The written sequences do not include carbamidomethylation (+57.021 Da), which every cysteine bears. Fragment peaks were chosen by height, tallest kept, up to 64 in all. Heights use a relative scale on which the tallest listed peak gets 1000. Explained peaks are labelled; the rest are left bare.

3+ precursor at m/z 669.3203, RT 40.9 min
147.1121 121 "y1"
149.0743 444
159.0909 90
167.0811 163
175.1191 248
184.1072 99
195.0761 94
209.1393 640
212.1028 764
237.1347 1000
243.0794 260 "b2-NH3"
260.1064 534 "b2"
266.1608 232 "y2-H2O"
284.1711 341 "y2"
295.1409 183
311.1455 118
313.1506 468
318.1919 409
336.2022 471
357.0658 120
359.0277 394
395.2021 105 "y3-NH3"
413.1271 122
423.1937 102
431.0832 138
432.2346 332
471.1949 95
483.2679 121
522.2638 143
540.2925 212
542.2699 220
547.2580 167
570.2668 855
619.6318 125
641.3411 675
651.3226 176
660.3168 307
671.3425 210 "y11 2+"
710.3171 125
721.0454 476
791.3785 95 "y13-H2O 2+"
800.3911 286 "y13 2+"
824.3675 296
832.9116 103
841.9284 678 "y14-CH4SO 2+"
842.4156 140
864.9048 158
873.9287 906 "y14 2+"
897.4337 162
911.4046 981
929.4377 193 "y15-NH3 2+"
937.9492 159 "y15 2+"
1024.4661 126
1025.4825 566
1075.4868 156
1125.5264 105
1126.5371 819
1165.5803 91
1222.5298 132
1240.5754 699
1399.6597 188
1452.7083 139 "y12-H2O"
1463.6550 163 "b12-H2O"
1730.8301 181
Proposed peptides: {"MQFEEGERDLVM[+15.9949]LQHK": "90%"}
Elemental formula: C85H136N24O28S2
Calculated monoisotopic mass: 2004.9397 Da
Error: -0.3 ppm
Intensity explained: 23%
Backbone bonds with an ion: 6 of 15
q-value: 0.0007
Protein match: Saccharopine dehydrogenase [NADP(+), L-glutamate-forming] (SMACR_02595, A0A8S9A061)
Position in protein: 341-356

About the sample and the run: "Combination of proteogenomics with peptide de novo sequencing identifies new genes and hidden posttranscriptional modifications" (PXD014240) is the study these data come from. This one is from Sordaria macrospora. Recorded for this sample: strain: R19027 (wild type); genotype: wild type; genome: PRJNA391581; material: mycelium; time: 7 days; medium: BMM liquid medium; method: trypsin digestion, pH 8. enzyme=trypsin.